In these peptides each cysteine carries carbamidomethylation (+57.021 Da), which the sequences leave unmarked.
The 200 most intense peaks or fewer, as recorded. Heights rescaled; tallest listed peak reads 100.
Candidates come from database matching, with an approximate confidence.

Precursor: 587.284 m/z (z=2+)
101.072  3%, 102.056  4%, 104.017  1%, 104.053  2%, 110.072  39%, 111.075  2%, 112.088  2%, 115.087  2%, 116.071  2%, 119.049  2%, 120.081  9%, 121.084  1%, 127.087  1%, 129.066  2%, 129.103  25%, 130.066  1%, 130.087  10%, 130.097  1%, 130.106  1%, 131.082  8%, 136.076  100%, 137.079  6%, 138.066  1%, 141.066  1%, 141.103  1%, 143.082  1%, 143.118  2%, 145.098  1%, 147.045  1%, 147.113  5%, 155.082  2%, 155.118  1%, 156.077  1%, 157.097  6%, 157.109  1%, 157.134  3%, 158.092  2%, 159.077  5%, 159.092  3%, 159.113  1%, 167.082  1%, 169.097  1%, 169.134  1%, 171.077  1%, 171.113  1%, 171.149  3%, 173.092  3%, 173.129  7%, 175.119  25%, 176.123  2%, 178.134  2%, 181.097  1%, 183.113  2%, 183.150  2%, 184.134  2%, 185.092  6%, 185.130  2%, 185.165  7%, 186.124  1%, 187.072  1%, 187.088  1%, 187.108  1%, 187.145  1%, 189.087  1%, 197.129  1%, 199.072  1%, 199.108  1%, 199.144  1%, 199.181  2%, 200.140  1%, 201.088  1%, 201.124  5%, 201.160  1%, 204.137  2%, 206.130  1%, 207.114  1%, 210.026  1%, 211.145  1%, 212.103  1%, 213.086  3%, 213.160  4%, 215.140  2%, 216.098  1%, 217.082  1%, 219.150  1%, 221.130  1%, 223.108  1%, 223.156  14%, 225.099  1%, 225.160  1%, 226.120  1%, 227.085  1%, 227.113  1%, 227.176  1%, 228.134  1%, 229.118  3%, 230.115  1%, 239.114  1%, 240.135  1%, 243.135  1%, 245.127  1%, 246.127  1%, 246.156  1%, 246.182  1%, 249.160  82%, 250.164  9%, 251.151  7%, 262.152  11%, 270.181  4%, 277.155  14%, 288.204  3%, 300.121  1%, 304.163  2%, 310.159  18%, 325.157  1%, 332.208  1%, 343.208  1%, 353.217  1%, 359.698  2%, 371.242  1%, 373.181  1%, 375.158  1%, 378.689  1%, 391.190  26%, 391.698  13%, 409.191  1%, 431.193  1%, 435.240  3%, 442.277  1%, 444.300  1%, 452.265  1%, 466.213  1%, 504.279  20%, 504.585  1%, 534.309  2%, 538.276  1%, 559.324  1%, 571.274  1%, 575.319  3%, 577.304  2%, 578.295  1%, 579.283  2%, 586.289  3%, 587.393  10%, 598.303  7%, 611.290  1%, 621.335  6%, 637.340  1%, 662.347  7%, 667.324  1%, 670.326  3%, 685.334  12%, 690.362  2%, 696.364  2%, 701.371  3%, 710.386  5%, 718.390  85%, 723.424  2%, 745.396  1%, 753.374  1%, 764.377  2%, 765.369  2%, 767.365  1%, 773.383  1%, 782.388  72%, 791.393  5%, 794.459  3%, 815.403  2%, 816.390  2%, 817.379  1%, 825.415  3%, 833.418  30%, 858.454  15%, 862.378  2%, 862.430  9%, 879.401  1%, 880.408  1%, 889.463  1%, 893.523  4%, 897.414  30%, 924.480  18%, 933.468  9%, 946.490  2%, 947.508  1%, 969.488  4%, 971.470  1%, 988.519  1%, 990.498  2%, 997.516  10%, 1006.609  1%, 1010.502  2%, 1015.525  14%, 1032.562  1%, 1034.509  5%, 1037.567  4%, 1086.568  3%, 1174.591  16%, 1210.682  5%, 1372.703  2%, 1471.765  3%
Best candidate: YIDPSYM[+15.9949]IR [99%]
Chemical formula: C53H80N12O16S
Monoisotopic mass: 1172.5536 Da
Intensity explained: 49%
Cleavages seen: 8 of 8
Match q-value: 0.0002
Annotation: y1 +R 175.119; y2 +I 288.204; y3 +M[+15.9949] 435.240; y4 +Y 598.303; y5 +S 685.334; y6 +P 782.388; y6²⁺ 391.698; y7 +D 897.414; y8 +I 1010.502; b2 +YI 277.155; y1-H2O 157.109; y1-NH3 158.092; y3-CH4SO 371.242; y4-CH4SO 534.309; y5-CH4SO 621.335; y5-H2O 667.324; y6-CH4SO 718.390; y6-H2O 764.377; y6-NH3 765.369; y6-CH4SO²⁺ 359.698; y7-CH4SO 833.418; y7-H2O 879.401; a2 249.160; internal DPS 300.121; Imm-M 104.053; Imm-R-NH3 112.088; Imm-Y 136.076; Imm-Y iso1 137.079; y1 iso1 176.123; a2 iso1 250.164

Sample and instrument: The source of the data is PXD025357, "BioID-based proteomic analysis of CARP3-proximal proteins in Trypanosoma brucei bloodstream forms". The specimen is from Trypanosoma brucei. Sample details: material: cells; time: bloodstream form. Proteolytic enzyme: trypsin. Recorded on Q Exactive. Fragments with a clear isotope pattern were recalculated as singly charged ions.